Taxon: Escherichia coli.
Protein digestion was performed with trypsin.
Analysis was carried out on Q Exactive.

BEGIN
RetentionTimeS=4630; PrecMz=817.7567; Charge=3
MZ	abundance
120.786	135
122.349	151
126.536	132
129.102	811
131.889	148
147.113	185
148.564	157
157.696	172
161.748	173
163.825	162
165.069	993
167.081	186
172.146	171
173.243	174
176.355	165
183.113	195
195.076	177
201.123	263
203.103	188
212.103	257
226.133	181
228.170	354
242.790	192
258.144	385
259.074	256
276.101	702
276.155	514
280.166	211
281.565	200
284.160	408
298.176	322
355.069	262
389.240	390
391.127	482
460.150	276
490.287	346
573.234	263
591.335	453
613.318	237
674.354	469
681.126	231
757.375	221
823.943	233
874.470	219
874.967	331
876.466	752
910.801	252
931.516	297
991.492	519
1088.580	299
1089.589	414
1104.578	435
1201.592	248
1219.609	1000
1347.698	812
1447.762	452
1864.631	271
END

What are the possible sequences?
M(ox)QDSILTTVVKDIDGEVTTLEK
How sure: confident, 99%

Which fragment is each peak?
129.10 [y_1-H2O+], 147.11 [y_1+], 183.11 [int SI-H2O], 201.12 [int SI], 203.10 [int TT], 212.10 [b_2-CH4SO+], 228.17 [int VK], 258.14 [y_2-H2O+], 259.07 [b_2-NH3+], 276.10 [b_2+], 276.16 [y_2+], 389.24 [y_3+], 391.13 [b_3+], 460.15 [b_4-H2O+], 490.29 [y_4+], 573.23 [b_5-H2O+], 591.34 [y_5+], 823.94 [y_15++], 874.47 [y_16++], 874.97 [y_16++ isotope], 876.47 [y_8+], 991.49 [y_9+], 1088.58 [y_20++], 1201.59 [y_11-H2O+], 1219.61 [y_11+]

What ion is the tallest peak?
The peak at m/z 1219.609 belongs to y_11+, i.e. the last 11 residues (DIDGEVTTLEK), charge 1+.

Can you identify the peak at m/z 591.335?
The peak at m/z 591.335 is assigned to y_5+, which represents the last 5 residues (TTLEK), charge 1+.

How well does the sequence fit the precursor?
+0.8 ppm, based on a calculated m/z of 817.7560.

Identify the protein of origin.
Thioredoxin/glutathione peroxidase BtuE (btuE, P06610), residues 1 to 22.